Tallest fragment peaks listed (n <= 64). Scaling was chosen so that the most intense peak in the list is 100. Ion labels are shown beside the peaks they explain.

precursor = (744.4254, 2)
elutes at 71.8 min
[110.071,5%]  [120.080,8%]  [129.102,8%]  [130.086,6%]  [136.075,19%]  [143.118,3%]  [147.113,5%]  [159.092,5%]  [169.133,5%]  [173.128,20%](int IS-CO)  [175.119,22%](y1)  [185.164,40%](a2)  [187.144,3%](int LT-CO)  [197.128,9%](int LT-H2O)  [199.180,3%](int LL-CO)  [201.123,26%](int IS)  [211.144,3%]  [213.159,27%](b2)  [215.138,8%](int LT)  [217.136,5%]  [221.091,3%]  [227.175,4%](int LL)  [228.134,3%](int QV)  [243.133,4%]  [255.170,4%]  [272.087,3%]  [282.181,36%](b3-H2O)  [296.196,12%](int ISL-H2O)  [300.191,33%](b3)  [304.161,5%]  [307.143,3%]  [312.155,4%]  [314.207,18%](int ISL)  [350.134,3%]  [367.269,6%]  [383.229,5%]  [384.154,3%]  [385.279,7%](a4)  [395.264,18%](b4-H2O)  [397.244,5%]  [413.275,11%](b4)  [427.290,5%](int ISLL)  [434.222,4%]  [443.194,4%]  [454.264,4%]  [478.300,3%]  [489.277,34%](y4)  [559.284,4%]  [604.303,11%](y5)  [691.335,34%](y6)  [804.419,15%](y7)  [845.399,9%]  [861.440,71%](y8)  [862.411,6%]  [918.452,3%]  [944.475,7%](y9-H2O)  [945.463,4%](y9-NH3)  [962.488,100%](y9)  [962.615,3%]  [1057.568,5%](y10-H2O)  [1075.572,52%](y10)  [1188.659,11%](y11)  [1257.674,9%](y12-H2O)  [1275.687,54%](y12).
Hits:
#1 VISLLTGLSDSQVR | near certain
Mods: none
Calculated mass: 1486.8355 Da
Intensity explained: 82%
Backbone bonds with an ion: 10 of 13

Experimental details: The biological material was derived from Homo sapiens. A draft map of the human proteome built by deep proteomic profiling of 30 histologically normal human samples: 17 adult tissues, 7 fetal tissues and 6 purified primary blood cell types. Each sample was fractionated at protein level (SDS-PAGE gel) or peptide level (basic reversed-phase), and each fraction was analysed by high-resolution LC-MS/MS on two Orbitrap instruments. Experimental condition: clinical group: histologically normal; time: adult; material: B cells; extract: basic reversed-phase peptide fractionation; method: basic reversed-phase fractionation, LTQ Orbitrap Elite; fraction: 14. Method used for fragmentation: HCD.